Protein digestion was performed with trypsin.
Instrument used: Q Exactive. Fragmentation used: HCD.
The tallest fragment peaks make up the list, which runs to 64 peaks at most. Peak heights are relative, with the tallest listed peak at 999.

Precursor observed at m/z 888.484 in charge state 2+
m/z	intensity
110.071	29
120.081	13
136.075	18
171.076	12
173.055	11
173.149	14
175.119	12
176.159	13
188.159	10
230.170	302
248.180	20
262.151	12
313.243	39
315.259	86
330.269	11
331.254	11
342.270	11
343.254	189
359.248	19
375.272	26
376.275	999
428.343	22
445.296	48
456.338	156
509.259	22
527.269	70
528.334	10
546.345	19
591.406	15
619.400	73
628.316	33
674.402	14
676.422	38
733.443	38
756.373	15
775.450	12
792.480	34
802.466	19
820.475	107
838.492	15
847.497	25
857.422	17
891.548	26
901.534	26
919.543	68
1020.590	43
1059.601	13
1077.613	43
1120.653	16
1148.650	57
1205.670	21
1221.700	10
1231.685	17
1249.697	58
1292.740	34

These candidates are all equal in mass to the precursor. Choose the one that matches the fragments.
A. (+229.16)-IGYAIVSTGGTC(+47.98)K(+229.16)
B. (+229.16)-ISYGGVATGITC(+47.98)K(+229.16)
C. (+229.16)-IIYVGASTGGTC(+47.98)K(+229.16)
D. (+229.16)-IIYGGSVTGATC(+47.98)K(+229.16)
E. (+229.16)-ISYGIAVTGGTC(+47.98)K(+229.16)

D, (+229.16)-IIYGGSVTGATC(+47.98)K(+229.16). Series b and y, matched ions: 6 for A, 6 for B, 8 for C, 16 for D and 6 for E.

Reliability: 90%
Peak labels: y1 (376.275), y2 (527.269), y3 (628.316), y5 (756.373), y6 (857.422), b1 (343.254), b2 (456.338), b3 (619.400), b4 (676.422), b5 (733.443), b6 (820.475), b7 (919.543), b8 (1020.590), b9 (1077.613), b10 (1148.650), b11 (1249.697), y1-NH3 (359.248), y2-H2O (509.259), b6-H2O (802.466), b7-H2O (901.534), b9-H2O (1059.601), b11-H2O (1231.685), a1 (315.259), a2 (428.343), a3 (591.406), a6 (792.480), a7 (891.548), a10 (1120.653), a11 (1221.700), Y immonium (136.075), whole tag (230.170)